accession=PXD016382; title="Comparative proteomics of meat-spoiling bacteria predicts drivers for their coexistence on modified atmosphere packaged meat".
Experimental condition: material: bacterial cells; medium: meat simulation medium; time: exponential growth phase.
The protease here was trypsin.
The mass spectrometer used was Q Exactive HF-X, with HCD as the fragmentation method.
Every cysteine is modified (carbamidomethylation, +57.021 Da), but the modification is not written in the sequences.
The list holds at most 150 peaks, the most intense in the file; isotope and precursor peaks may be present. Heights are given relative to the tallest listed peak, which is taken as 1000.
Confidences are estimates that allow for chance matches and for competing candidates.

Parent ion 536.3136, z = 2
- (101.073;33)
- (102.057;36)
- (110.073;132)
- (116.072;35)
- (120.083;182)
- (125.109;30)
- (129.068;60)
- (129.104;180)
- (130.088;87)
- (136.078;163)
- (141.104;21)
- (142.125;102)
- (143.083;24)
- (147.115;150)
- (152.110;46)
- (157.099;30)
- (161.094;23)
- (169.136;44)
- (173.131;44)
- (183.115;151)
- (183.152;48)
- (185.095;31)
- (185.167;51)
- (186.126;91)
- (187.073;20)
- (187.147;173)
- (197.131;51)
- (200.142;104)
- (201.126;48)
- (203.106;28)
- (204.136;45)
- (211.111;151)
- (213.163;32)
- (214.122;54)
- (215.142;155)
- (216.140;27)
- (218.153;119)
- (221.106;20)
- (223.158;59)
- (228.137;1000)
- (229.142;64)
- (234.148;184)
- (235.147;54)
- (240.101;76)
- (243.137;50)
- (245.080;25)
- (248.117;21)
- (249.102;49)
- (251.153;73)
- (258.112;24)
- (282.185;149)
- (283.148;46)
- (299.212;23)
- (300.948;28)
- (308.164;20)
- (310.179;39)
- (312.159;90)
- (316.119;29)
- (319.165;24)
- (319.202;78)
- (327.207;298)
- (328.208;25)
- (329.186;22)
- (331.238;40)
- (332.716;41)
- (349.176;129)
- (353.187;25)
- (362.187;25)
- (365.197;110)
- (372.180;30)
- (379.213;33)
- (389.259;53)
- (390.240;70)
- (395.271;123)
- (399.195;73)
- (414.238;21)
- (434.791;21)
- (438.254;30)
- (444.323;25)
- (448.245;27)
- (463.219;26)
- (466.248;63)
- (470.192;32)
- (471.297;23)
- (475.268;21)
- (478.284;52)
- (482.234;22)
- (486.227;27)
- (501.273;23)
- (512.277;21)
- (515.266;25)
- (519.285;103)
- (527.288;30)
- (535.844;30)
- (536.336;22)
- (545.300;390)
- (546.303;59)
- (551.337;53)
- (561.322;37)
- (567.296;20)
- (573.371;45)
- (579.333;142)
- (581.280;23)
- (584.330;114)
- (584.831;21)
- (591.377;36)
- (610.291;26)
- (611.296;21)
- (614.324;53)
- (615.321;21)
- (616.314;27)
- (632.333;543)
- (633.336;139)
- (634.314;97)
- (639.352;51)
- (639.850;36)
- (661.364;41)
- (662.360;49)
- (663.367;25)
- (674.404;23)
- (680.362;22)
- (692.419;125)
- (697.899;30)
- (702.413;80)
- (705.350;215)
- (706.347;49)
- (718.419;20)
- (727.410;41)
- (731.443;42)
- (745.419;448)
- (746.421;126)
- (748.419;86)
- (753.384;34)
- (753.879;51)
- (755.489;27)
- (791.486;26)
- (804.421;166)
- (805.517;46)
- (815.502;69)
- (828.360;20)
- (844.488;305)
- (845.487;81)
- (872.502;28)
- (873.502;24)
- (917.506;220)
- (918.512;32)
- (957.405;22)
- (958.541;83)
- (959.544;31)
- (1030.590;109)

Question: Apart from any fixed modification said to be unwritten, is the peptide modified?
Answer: No, nothing to report.

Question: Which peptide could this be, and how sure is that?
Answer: LNVLSPVDSK
Reliability: confident
Close rivals: none

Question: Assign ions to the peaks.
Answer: 228.14 b_2; 632.33 y_6; 745.42 y_7; 545.30 y_5; 844.49 y_8; 327.21 b_3; 234.15 y_2; 129.10 y_1-H2O; 211.11 b_2-NH3; 147.12 y_1; 633.34 y_6 M+1; 349.18 y_3; 746.42 y_7 M+1; 200.14 a_2; 312.16 int PVD; 130.09 y_1-NH3; 958.54 y_9; 845.49 y_8 M+1; 399.20 int SPVD; 229.14 b_2 M+1; 546.30 y_5 M+1; 614.32 y_6-H2O; 727.41 y_7-H2O; 310.18 b_3-NH3; 959.54 y_9 M+1; 527.29 y_5-H2O; 216.14 y_2-H2O; 448.25 y_4; 328.21 b_3 M+1; 299.21 a_3; 615.32 y_6-H2O M+1; 414.24 y_8-NH3++
Further peaks fit a co-eluting peptide: LTVQHILVADEATAK/3 at m/z 536.98, with 215.14 b_2; 218.15 y_2; 319.20 y_3; 390.24 y_4; 519.29 y_5; 579.33 b_5; 634.31 y_6; 692.42 b_6; 705.35 y_7; 804.42 y_8; 917.51 y_9; 1030.59 y_10